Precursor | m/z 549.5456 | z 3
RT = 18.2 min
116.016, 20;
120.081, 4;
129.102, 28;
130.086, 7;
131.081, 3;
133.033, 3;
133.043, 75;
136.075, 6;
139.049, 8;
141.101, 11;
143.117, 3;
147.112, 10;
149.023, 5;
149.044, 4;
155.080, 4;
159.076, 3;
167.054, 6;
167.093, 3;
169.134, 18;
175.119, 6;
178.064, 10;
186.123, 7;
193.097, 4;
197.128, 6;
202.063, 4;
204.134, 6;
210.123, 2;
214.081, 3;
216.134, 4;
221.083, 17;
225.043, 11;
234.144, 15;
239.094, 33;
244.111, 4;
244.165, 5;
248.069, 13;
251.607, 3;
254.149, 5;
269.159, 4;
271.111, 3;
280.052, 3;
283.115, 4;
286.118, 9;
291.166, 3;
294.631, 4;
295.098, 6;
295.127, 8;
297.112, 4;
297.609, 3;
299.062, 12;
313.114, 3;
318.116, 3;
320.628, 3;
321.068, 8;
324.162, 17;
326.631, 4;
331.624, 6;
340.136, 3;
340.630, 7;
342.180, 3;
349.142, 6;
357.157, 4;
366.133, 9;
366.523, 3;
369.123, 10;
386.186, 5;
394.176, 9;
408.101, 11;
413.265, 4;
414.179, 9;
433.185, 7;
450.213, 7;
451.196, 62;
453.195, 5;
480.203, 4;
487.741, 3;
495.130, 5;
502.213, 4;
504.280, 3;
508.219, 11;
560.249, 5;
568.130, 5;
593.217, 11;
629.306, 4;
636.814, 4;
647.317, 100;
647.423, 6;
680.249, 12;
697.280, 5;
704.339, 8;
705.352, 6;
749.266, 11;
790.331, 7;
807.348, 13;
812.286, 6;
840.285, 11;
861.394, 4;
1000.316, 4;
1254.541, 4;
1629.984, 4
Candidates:
  [+57.0215]-KSC[+57.0215]C[+57.0215]SC[+57.0215]C[+57.0215]PVGC[+57.0215]SK (0.80)
  K[+57.0215]SC[+57.0215]C[+57.0215]SC[+57.0215]C[+57.0215]PVGC[+57.0215]SK (0.05)
Measured neutral mass: 1645.615 Da
Explained peaks, assuming the first: {"129.102": "y1-H2O", "130.086": "y1-NH3", "133.043": "C(cam) immonium", "147.112": "y1", "186.123": "b1", "216.134": "y2-H2O", "234.144": "y2", "254.149": "int(PVG)", "297.112": "b4++", "324.162": "y6++", "331.624": "b5-H2O++", "340.630": "b5++", "357.157": "int(C[+57.0215]PV)", "394.176": "y3", "408.101": "int(SC[+57.0215]C[+57.0215])", "414.179": "int(C[+57.0215]PVG)", "433.185": "b3", "451.196": "y4", "495.130": "int(SC[+57.0215]C[+57.0215]S)", "568.130": "int(C[+57.0215]C[+57.0215]SC[+57.0215])", "593.217": "b4", "629.306": "y6-H2O", "647.317": "y6", "680.249": "b5", "790.331": "y7-NH3", "807.348": "y7", "812.286": "a6", "840.285": "b6", "1000.316": "b7"}

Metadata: The sample: material: liver. Protease for the digest: trypsin. Fragmentation | HCD.